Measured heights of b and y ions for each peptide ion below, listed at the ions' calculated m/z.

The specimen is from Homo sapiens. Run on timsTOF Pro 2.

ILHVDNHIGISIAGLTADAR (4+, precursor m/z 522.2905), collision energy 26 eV
246.156 70 y2
361.183 76 y3
364.234 63 b3
432.220 78 y4
463.303 57 b4
533.268 82 y5
556.814 59 b10^2
600.330 92 b11^2
646.352 86 y6
656.872 100 b12^2
692.373 36 b6
692.391 47 b13^2
703.373 59 y7
720.902 95 b14^2
774.410 72 y8
829.432 32 b7
1112.621 7 b10

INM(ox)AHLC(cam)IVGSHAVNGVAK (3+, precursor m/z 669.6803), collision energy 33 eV
228.134 56 b2
374.240 66 y4
428.694 80 b7^2
470.254 83 y10^2
488.283 36 y5
519.788 100 y11^2
587.351 42 y6
658.388 60 y7
675.326 92 b12^2
696.350 51 b6
710.845 45 b13^2
712.888 40 y14^2
795.447 58 y8
816.936 97 y16^2
845.911 70 b16^2
856.380 47 b7
882.479 46 y9
930.964 70 b18^2
939.501 45 y10
947.475 47 y18^2
969.464 63 b8
1068.533 38 b9
1125.554 52 b10
1212.586 29 b11

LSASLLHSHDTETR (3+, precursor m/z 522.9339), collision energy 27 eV
276.167 29 y2
359.193 24 b4
491.720 37 y8^2
506.257 27 y4
548.263 27 y9^2
604.805 67 y10^2
621.284 41 y5
648.321 30 y11^2
683.839 38 y12^2
727.355 100 y13^2
758.343 27 y6
845.375 27 y7
982.434 20 y8
1095.518 17 y9

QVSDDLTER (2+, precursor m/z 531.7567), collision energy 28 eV
405.209 47 y3
518.293 75 y4
633.320 25 y5
748.347 39 y6
835.379 100 y7
934.448 40 y8

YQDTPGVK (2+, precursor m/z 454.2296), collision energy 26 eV
292.129 29 b2
400.255 96 y4
501.303 62 y5
616.330 100 y6
744.389 84 y7
761.346 71 b7

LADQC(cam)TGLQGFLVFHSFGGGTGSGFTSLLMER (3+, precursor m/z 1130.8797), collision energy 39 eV
849.450 40 y7
859.398 53 b8
994.470 87 y19^2
996.518 34 y8
1202.591 50 y23^2
1351.673 100 y26^2
1478.719 41 b29^2

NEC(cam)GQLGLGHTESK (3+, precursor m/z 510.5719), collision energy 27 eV
414.714 70 y8^2
464.235 63 y4
563.796 16 y11^2
643.812 100 y12^2
658.315 59 y6
708.333 99 y13^2
771.400 67 y7
828.421 14 y8
941.505 47 y9
1069.564 44 y10
1126.585 53 y11

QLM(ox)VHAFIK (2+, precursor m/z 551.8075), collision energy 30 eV
260.197 93 y2
478.302 91 y4
615.361 74 y5
696.350 54 b6
714.430 81 y6
861.465 69 y7
956.502 59 b8
974.549 100 y8

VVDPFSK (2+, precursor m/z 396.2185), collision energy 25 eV
234.145 37 y2
381.213 26 y3
411.224 38 b4
478.266 100 y4
593.293 69 y5
692.361 60 y6

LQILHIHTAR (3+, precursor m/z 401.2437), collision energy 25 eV
242.150 20 b2
242.635 5 y4^2
246.156 24 y2
347.204 73 y3
355.234 21 b3
367.706 87 y6^2
424.248 28 y7^2
480.791 16 y8^2
484.263 100 y4
514.306 12 b9^2
544.820 32 y9^2
597.347 74 y5
605.377 11 b5
734.406 52 y6
847.490 56 y7